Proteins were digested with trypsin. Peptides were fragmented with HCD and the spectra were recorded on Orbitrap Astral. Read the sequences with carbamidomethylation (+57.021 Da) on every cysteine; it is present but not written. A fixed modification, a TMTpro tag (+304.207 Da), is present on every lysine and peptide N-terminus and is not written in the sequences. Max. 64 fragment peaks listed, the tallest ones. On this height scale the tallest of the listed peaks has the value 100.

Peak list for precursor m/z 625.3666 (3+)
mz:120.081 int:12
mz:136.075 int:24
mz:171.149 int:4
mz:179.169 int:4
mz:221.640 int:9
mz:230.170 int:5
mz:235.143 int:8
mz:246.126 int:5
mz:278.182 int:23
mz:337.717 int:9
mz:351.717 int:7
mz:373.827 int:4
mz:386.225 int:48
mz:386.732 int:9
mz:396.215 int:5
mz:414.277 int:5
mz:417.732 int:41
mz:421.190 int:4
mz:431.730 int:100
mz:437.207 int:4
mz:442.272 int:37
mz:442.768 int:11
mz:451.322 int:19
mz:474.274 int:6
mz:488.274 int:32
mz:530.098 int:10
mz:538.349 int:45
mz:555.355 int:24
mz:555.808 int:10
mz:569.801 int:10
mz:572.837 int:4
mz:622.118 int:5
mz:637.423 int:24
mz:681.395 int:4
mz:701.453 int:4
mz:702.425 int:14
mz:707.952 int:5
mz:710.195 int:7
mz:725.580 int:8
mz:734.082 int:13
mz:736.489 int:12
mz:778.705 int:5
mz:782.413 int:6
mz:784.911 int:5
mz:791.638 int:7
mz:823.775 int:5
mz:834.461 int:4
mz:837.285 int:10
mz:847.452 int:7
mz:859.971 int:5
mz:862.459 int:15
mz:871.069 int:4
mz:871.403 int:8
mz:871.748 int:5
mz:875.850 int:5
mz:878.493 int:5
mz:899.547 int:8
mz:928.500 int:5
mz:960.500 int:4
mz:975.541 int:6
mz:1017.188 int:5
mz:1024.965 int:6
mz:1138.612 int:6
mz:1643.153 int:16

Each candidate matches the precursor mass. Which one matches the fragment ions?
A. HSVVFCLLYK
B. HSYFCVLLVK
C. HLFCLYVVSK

Option: C; peptide: HLFCLYVVSK. b and y ions with a match: 3 for A, 3 for B and 17 for C.

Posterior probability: 99%
Assigned peaks:
* 431.730 = b4++
* 538.349 = y2+
* 442.272 = b1+
* 488.274 = b5++
* 136.075 = imm(Y)
* 637.423 = y3+
* 555.355 = b2+
* 278.182 = b2++
* 451.322 = y1+
* 862.459 = b4+
* 702.425 = b3+
* 120.081 = imm(F)
* 736.489 = y4+
* 569.801 = b6++
* 221.640 = b1++
* 899.547 = y5+
* 351.717 = b3++
* 975.541 = b5+
* 1138.612 = b6+
* 414.277 = a1+
* 834.461 = a4+
* 421.190 = internal LFC